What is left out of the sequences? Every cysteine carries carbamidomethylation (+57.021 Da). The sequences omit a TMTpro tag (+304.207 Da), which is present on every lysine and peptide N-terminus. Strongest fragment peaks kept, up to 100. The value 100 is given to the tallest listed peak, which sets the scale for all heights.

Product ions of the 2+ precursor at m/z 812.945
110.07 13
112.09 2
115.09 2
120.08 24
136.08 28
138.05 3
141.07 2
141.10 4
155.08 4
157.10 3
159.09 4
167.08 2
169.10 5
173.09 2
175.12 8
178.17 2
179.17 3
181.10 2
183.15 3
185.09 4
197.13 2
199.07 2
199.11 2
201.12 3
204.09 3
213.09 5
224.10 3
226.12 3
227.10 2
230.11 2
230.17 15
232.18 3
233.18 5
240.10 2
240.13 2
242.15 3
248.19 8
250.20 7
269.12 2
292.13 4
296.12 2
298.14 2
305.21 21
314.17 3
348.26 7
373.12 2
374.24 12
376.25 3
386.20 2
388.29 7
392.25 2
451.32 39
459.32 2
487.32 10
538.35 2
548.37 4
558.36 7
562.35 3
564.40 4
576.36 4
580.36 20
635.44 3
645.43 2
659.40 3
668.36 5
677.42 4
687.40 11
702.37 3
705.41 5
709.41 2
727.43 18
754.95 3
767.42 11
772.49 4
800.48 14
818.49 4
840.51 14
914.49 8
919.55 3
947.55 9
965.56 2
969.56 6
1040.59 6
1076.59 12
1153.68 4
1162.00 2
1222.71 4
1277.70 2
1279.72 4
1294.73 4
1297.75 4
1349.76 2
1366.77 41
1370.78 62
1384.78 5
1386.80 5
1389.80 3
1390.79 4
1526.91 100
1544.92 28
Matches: {"S[+79.9663]LAELFEK": "99%"}
PTMs: phosphorylation on S1 | Formula: C59[13C]14H120N11[15N]4O23P | Intensity explained: 28% | Protein's organism: Rattus norvegicus
Assigned peaks:
m/z 120.08: immonium F
m/z 305.21: tag ion
m/z 314.17: LAE internal
m/z 451.32: y1
m/z 487.32: b2-H3PO4
m/z 558.36: b3-H3PO4
m/z 562.35: y2-H2O
m/z 580.36: y2
m/z 687.40: b4-H3PO4
m/z 727.43: y3
m/z 800.48: b5-H3PO4
m/z 840.51: y4
m/z 947.55: b6-H3PO4
m/z 969.56: y5
m/z 1040.59: y6
m/z 1076.59: b7-H3PO4
m/z 1153.68: y7

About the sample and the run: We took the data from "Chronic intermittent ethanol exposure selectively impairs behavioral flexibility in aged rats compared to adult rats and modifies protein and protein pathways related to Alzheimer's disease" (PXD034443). Sample from Rattus norvegicus. Young adult (8 weeks) and aged (70 weeks) rats received ethanol or water by gavage every other day ten times, then were tested for spatial memory and behavioral flexibility. Hippocampal proteomes and phosphoproteomes were compared between ethanol- and water-treated rats within each age group using TMTpro multiplexing, with one plex per age group fractionated into many runs. Conditions of this sample: material: hippocampus; time: aged (70 weeks old at start); extract: phosphopeptide enrichment; tmt mix: ethanol gavage and water gavage rats; fraction: 4. Proteins were proteolysed with trypsin. Run on Q Exactive HF.